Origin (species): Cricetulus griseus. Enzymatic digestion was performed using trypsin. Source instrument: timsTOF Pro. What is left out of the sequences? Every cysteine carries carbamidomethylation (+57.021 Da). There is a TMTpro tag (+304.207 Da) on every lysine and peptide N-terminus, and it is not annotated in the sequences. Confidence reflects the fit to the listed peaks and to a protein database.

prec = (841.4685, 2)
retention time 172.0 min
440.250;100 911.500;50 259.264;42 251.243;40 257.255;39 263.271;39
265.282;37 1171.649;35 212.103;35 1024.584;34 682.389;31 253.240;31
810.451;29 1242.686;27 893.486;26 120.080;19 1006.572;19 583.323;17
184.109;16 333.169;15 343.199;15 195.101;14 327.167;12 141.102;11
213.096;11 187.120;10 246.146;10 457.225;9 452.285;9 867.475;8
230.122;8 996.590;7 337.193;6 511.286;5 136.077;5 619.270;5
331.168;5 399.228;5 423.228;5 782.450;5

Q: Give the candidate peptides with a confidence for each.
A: FMVQTIFAPPNI
Confidence: 99%

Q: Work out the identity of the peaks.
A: 120.080 -> immonium F; 184.109 -> internal-PN-CO; 212.103 -> internal-PN; 246.146 -> y2+; 343.199 -> y3+; 423.228 -> y4-NH3+; 440.250 -> y4+; 452.285 -> b1+; 511.286 -> y5+; 583.323 -> b2+; 682.389 -> b3+; 782.450 -> a4+; 810.451 -> b4+; 893.486 -> b5-H2O+; 911.500 -> b5+; 996.590 -> a6+; 1006.572 -> b6-H2O+; 1024.584 -> b6+; 1171.649 -> b7+; 1242.686 -> b8+

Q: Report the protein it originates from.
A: Vesicle-associated membrane protein-associated protein A (Vapa, A0A9J7FD42), residues 95 to 106 (not unique: other genes encoding it, 1).

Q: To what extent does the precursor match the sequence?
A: Error -0.6 ppm vs. calculated m/z 841.4690.

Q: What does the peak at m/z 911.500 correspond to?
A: The ion at m/z 911.500 is b5+, corresponding to the first 5 residues (FMVQT), charge 1+.